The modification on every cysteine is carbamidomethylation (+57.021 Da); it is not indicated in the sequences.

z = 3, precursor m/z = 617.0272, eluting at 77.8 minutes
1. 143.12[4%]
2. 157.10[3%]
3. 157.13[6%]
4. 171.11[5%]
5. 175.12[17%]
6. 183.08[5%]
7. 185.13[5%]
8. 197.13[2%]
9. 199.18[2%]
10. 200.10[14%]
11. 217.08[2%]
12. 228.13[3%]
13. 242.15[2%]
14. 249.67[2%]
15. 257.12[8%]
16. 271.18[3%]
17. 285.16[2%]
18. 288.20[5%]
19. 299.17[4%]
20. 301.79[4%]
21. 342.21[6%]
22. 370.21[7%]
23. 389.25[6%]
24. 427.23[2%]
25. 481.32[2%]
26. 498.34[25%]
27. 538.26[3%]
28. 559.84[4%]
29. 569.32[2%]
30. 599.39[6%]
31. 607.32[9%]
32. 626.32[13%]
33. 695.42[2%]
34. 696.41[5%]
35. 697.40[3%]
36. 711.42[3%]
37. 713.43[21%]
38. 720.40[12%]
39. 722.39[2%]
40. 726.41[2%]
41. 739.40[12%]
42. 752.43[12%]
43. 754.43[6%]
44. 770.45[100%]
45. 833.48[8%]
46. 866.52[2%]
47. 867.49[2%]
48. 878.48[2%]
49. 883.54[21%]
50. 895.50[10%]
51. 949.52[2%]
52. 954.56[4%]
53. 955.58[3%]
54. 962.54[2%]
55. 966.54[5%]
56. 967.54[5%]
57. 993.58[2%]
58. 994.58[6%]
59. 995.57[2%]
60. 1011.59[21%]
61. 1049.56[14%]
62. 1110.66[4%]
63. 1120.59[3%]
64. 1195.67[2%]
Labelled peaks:
mz,ion
770.45,y(7)
498.34,y(4)
883.54,y(8)
1011.59,y(10)
713.43,y(6)
175.12,y(1)
200.10,b(2)
626.32,b(7)
739.40,b(8)
752.43,y(7)-H2O
895.50,b(10)
257.12,b(3)
370.21,b(4)
157.13,internal IA-CO
599.39,y(5)
342.21,a(4)
696.41,y(6)-NH3
288.20,y(2)
185.13,internal IA
967.54,b(11)+i
966.54,b(11)
183.08,b(2)-NH3
171.11,internal GI
299.17,internal QGI
143.12,internal GI-CO
1110.66,y(11)
157.10,internal VG
271.18,y(2)-NH3
228.13,internal VGA
242.15,internal GIA
285.16,internal IGN
695.42,y(6)-H2O
481.32,y(4)-NH3
993.58,y(10)-H2O
249.67,y(4)²⁺
Interpretation: AQGIAQGLVGAIGNTPLIR 0.99
Chemical formula: C81H141N25O24 | Calculated mass: 1848.0581 Da | Mass error: +0.9 ppm | Bonds covered: 14 of 18 | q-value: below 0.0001 | Protein: Cysteine synthase 1 (SMACR_02214, A0A8S8ZU07) | Position in protein: 97-115 | Measured neutral mass: 1848.060 Da | Order not fixed by the main ion series: A1-Q2, A5-G7, P16-L17

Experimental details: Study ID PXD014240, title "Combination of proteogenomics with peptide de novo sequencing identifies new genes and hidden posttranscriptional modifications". The sample derives from Sordaria macrospora. Conditions of this sample: strain: R19027 (wild type); genotype: wild type; genome: PRJNA391581; material: mycelium; time: 7 days; medium: BMM liquid medium; method: trypsin digestion, pH 8. Proteins were subjected to digestion with trypsin.